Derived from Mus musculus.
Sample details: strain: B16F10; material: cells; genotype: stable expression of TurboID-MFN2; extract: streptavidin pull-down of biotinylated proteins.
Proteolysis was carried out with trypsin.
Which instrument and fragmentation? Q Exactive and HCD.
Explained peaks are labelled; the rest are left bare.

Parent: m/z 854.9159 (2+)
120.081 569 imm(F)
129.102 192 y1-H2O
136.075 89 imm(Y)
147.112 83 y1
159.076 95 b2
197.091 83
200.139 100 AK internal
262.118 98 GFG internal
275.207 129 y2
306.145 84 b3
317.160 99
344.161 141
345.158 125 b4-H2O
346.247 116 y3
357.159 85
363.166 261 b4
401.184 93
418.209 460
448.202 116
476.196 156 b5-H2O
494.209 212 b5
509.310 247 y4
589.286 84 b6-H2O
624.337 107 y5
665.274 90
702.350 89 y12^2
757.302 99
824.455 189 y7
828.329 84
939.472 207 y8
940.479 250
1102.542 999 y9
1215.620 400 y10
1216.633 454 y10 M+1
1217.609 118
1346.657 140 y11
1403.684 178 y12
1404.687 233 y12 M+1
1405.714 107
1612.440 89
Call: TGFGMIYDSLDYAKK (0.99)
Modifications: none; Molecular formula: C78H117N17O24S; Explained intensity: 75%; Bond coverage: 12 of 14; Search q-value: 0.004; Species: Mus musculus; Precursor neutral mass: 1707.817 Da; Specificity: one end was not made by the enzyme